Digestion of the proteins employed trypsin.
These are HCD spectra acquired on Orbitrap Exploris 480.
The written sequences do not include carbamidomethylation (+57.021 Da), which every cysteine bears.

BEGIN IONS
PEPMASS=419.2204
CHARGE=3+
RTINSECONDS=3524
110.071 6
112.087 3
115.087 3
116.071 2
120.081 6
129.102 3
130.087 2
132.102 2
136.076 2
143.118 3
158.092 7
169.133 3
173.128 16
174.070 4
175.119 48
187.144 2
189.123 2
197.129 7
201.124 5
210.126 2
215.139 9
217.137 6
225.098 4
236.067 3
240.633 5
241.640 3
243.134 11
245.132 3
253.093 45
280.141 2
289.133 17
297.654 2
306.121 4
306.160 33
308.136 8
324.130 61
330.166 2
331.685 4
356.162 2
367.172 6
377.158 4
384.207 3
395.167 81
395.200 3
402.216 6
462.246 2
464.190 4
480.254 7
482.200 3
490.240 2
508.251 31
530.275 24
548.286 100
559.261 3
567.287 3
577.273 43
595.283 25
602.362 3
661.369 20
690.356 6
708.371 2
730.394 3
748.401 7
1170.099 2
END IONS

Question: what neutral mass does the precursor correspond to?
The calculation (m/z − 1.00728) × 3 returns 1254.639 Da.

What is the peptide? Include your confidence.
DHAAISLELMR
How sure: 99%

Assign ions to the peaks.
[(548.286, "y4"), (395.167, "b4"), (324.130, "b3"), (175.119, "y1"), (253.093, "b2"), (577.273, "b6-H2O"), (306.160, "y2"), (508.251, "b5"), (595.283, "b6"), (530.275, "y4-H2O"), (661.369, "y5"), (289.133, "y2-NH3"), (173.128, "int IS-CO"), (243.134, "int LE"), (215.139, "int LE-CO"), (480.254, "a5"), (158.092, "y1-NH3"), (748.401, "y6"), (690.356, "b7-H2O"), (217.137, "int LM-CO"), (402.216, "y3-NH3"), (110.071, "Imm-H"), (367.172, "a4"), (201.124, "int IS"), (306.121, "b3-H2O"), (377.158, "b4-H2O"), (225.098, "a2"), (730.394, "y6-H2O"), (245.132, "int LM"), (112.087, "Imm-R-NH3"), (567.287, "a6"), (210.126, "y3 2+"), (490.240, "b5-H2O"), (708.371, "b7"), (330.166, "int SLE"), (280.141, "int HAA")]

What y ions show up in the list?
y1, y2, y3, y4, y5 and y6.

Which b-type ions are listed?
b2, b3, b4, b5, b6 and b7.